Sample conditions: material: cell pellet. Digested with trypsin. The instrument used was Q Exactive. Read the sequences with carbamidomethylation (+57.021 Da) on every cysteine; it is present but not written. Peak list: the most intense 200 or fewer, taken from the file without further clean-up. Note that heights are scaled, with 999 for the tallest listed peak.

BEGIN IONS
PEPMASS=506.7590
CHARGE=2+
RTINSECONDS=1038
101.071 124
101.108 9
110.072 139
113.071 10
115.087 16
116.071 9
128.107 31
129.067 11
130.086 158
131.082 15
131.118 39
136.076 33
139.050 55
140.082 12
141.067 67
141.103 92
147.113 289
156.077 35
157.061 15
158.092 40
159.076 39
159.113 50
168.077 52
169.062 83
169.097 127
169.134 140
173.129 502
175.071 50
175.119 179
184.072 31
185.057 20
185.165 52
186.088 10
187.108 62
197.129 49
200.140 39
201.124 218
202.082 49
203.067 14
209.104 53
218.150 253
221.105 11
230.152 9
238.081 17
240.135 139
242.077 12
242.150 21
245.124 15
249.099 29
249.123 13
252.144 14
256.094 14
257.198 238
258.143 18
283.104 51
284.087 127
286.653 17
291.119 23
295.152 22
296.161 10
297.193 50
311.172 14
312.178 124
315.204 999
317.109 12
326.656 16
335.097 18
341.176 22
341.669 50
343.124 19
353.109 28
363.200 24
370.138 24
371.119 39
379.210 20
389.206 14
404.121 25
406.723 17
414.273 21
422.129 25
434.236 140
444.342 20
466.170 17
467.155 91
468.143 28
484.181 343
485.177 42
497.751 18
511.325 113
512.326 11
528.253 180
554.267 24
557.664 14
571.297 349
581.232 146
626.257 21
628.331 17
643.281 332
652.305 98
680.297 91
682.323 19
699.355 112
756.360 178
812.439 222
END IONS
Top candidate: QGDSNPVPAK
Match probability: 99%
Chemical formula: C42H69N13O16 | Matched intensity: 40% | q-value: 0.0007 | From protein: Protein translocase subunit SecD (secD, A0AA87NUB8) | Position in protein: 67-76
Ion assignments: y1 (147.113), y2 (218.150), y3 (315.204), y4 (414.273), y5 (511.325), b2 (186.088), y1-NH3 (130.086), y2-H2O (200.140), y2-NH3 (201.124), y3-H2O (297.193), b2-H2O (168.077), b2-NH3 (169.062), b3-H2O (283.104), b3-NH3 (284.087), b4-H2O (370.138), b4-NH3 (371.119), b5-H2O (484.181), b6-H2O (581.232), b7-H2O (680.297), a1 (101.071), a2 (158.092), precursor-H2O 2+ (497.751), internal NPV (311.172), internal DSN (317.109), immonium K (101.108), y5 isotope (512.326)
Probably co-isolated: TVLQHATSR (2+), giving y1 (175.119), y3 (363.200), y4 (434.236), y5 (571.297), y6 (699.355), y7 (812.439)